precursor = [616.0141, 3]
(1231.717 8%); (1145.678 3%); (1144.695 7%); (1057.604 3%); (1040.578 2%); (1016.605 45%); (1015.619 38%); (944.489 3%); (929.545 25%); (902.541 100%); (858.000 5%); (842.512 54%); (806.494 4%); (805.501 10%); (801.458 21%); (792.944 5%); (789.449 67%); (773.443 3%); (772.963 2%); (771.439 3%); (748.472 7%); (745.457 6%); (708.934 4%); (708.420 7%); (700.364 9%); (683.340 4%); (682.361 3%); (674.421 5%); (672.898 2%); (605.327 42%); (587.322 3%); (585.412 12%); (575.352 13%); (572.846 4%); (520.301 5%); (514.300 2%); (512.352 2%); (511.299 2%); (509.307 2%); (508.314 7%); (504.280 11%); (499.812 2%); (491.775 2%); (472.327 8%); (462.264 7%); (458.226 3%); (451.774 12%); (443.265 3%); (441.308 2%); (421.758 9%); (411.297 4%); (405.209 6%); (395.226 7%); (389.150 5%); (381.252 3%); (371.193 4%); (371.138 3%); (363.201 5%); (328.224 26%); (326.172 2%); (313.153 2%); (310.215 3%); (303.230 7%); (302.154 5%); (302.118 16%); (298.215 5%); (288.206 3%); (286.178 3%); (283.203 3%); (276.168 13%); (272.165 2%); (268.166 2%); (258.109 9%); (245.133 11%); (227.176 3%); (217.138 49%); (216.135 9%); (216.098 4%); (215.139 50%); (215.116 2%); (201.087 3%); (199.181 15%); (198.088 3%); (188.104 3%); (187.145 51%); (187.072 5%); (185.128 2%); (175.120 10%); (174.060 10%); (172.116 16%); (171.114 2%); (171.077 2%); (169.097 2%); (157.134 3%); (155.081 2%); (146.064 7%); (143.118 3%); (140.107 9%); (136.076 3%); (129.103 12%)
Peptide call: MLGEALSKNPGYIK[+56.0262]LR (0.90)
Molecular formula: C83H140N22O23S
Calculated mass: 1845.0182 Da
Error: +1.2 ppm
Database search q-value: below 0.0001
From protein: Prohibitin-2 (PHB2, Q99623)
Protein's organism: Homo sapiens
Neutral mass: 1845.020 Da
Residues the ladder does not order: none
Ion assignments: 136.076 Imm-Y, 175.120 y1, 217.138 a2, 245.133 b2, 258.109 int(GEA), 288.206 y2, 302.154 b3, 371.193 int(LGEA), 411.297 int(IK[+56.0262]L), 443.265 y7-NH3^2, 451.774 y7^2, 472.327 y3, 572.846 y9^2, 585.412 y4, 672.898 y11^2, 708.420 y12^2, 748.472 y5, 792.944 y14-NH3^2, 801.458 y14^2, 805.501 y6, 858.000 y15^2, 902.541 y7, 944.489 b9, 1016.605 y8, 1144.695 y9, 1231.717 y10

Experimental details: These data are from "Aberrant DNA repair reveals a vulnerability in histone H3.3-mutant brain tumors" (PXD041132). This one is from Homo sapiens. Experimental condition: strain: U2OS; material: cells (histone gel bands from total extract). Digestion: trypsin. Precursors were fragmented using HCD; instrument: Q Exactive HF.